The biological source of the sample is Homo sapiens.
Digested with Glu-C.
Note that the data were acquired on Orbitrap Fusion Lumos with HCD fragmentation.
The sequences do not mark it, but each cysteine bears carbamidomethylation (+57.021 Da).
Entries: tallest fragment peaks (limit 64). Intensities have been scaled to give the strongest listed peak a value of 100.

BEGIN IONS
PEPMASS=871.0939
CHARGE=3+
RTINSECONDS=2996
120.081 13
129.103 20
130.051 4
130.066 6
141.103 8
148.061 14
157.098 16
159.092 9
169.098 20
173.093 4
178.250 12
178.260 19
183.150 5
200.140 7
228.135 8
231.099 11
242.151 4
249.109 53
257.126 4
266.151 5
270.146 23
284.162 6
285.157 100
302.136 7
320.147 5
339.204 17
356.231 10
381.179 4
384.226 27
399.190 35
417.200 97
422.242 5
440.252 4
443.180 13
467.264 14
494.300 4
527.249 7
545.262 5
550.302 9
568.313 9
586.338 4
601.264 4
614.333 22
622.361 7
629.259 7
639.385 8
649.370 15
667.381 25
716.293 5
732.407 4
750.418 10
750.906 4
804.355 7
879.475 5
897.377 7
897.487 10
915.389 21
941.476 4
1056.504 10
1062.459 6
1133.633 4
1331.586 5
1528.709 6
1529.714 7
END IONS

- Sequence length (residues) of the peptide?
  Residues: 24.

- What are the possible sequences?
  #1 GVQVPSVPIQQFPTEDWSAQPATE [almost certain]

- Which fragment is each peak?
  y1 = 148.061, y2 = 249.109, y3 = 320.147, y4 = 417.200, y5 = 545.262, y12 = 1331.586, b2 = 157.098, b3 = 285.157, b4 = 384.226, b6 = 568.313, b7 = 667.381, b11 = 1133.633, y1-H2O = 130.051, y2-H2O = 231.099, y3-H2O = 302.136, y4-H2O = 399.190, y5-H2O = 527.249, b6-H2O = 550.302, b7-H2O = 649.370, a2 = 129.103, a4 = 356.231, a7 = 639.385, int. PA-CO = 141.103, int. PA = 169.098, int. AT = 173.093, int. VQ-CO = 200.140, int. VQ = 228.135, int. IQ = 242.151, int. QQ = 257.126, int. VPS-H2O = 266.151, int. PAT = 270.146, int. VPS = 284.162, int. PIQ = 339.204, int. PTED = 443.180, int. PIQQ = 467.264, int. PSVPI = 494.300, int. PIQQF = 614.333, int. PSVPIQ = 622.361, int. PTEDW = 629.259, int. PTEDWS = 716.293, imm(F) = 120.081, imm(W) = 159.092

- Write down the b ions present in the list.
  b2, b3, b4, b6, b7 and b11.

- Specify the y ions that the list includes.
  y1, y2, y3, y4, y5 and y12.